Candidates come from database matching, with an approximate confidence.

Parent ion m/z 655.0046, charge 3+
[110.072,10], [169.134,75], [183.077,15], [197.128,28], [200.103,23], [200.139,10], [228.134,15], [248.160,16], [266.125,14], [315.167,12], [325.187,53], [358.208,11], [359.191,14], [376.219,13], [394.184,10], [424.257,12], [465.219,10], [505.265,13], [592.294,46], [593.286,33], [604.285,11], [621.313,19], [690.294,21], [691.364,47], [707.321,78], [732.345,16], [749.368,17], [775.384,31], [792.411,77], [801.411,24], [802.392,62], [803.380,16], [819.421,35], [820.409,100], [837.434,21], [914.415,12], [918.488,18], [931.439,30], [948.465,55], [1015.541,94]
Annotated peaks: 248.160 = y2 +TK; 376.219 = y3 +Q; 505.265 = y4 +E; 592.294 = y5 +S; 691.364 = y6 +V; 819.421 = y7 +Q; 918.488 = y8 +V; 1015.541 = y9 +P; 200.103 = b2 +AQ; 465.219 = b4 +QH; 707.321 = b6 +QN; 820.409 = b7 +L; 948.465 = b8 +Q; 358.208 = y3-H2O; 359.191 = y3-NH3; 801.411 = y7-H2O; 183.077 = b2-NH3; 690.294 = b6-NH3; 802.392 = b7-H2O; 803.380 = b7-NH3; 931.439 = b8-NH3; 792.411 = a7; 169.134 = internal-PV-CO; 197.128 = internal-PV; 200.139 = internal-NL-CO; 228.134 = internal-NL; 266.125 = internal-QH; 315.167 = internal-QVS; 325.187 = internal-QPV; 394.184 = internal-QQH; 424.257 = internal-PVQV; 110.072 = imm H
Best hit: AQQHQNLQPVQVSEQTK (prob. 0.99)
Modifications: none | Matched intensity: 87% | Bond coverage: 12 of 16 | Source protein: Uncharacterized protein LOC118268895 isoform X1 (LOC118268895, A0A9R0E7H7) | Species: Spodoptera frugiperda | Measured neutral mass: 1961.992 Da

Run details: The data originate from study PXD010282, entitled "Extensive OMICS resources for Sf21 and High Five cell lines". Species listed for the study: Spodoptera frugiperda and Trichoplusia ni. Digestion was done with trypsin. The software merged each recognised isotope cluster into one peak at charge 1.